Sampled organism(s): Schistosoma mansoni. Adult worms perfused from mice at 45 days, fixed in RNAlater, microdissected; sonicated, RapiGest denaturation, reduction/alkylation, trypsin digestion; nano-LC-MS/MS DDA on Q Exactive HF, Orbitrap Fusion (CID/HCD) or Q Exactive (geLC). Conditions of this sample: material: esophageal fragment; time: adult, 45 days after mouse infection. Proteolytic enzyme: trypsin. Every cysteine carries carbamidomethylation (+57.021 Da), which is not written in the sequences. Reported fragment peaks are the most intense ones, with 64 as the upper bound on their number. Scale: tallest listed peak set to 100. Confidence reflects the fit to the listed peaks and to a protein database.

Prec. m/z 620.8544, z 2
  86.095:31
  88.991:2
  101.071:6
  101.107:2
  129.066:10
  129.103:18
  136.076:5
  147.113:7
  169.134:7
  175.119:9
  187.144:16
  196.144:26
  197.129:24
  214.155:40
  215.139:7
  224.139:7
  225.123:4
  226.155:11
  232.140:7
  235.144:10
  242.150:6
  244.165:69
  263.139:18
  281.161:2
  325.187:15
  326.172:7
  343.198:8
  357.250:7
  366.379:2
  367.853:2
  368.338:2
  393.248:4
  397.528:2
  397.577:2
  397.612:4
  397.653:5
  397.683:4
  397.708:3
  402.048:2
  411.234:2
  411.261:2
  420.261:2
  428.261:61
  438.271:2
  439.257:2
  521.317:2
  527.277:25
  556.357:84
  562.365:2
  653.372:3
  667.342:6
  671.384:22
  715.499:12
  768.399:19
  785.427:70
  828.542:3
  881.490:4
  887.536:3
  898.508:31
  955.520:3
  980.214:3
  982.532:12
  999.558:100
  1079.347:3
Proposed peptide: QITINDKPVGR - firm
Calculated mass: 1239.6935 Da
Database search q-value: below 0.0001
Order not shown by the fragments: Q1-I2, P8-V9
Identified fragments: immonium L/I at 86.095, a1 at 101.071, immonium K at 101.107, int(PV-CO) at 169.134, y1 at 175.119, int(IT-CO) at 187.144, int(PV) at 197.129, a2 at 214.155, int(IT) at 215.139, b2-H2O at 224.139, b2-NH3 at 225.123, int(KP) at 226.155, y2 at 232.140, b2 at 242.150, b3-H2O at 325.187, b3-NH3 at 326.172, b3 at 343.198, y4-NH3 at 411.234, y4 at 428.261, b4-H2O at 438.271, b4-NH3 at 439.257, y5 at 556.357, y6-H2O at 653.372, b6-H2O at 667.342, y6 at 671.384, y7-NH3 at 768.399, y7 at 785.427, y8-NH3 at 881.490, y8 at 898.508, y9-NH3 at 982.532, y9 at 999.558